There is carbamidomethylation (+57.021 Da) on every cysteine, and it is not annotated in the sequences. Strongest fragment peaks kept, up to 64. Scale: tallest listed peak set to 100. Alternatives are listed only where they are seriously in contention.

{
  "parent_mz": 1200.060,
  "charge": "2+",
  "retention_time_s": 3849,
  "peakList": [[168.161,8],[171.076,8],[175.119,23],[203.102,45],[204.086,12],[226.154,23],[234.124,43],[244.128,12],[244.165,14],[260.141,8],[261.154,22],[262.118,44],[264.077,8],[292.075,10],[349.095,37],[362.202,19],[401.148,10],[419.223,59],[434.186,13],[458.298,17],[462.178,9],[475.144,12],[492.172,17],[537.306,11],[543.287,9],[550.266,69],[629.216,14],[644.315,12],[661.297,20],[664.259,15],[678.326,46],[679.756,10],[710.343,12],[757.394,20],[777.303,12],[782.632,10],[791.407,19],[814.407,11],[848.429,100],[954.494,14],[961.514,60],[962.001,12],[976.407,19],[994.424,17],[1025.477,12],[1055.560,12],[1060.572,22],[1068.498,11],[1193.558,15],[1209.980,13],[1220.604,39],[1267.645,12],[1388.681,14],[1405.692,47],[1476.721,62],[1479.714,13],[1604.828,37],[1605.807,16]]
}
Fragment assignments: 848.429 = y8+, 550.266 = y5+, 1476.721 = y14+, 961.514 = y9+, 419.223 = y4+, 1405.692 = y13+, 678.326 = y6+, 262.118 = b2+, 234.124 = a2+, 1220.604 = y11+, 1604.828 = y15+, 1060.572 = y10+, 261.154 = y2+, 661.297 = y6-NH3+, 362.202 = y3+, 976.407 = b9-H2O+, 791.407 = y7+, 492.172 = b4+, 994.424 = b9+, 664.259 = b6+, 1388.681 = y13-NH3+, 954.494 = y18++, 475.144 = b4-NH3+, 244.128 = y2-NH3+, 260.141 = internal MK
Shortlist: {"NFDDATMKAGQCVIGLQMGTNK": "99%"}
PTMs: only the fixed ones | Chemical formula: C99H163N29O34S3 | Cleavages seen: 16 of 21 | Residues the ladder does not order: N1-F2, A5-T6, G10-Q11, N21-K22

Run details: Species of origin: Homo sapiens. Sample details: clinical group: rheumatoid arthritis; material: CD14+ monocytes; method: LC-MS/MS Q Exactive. Proteins were digested with trypsin. Tandem mass spectra were obtained by HCD.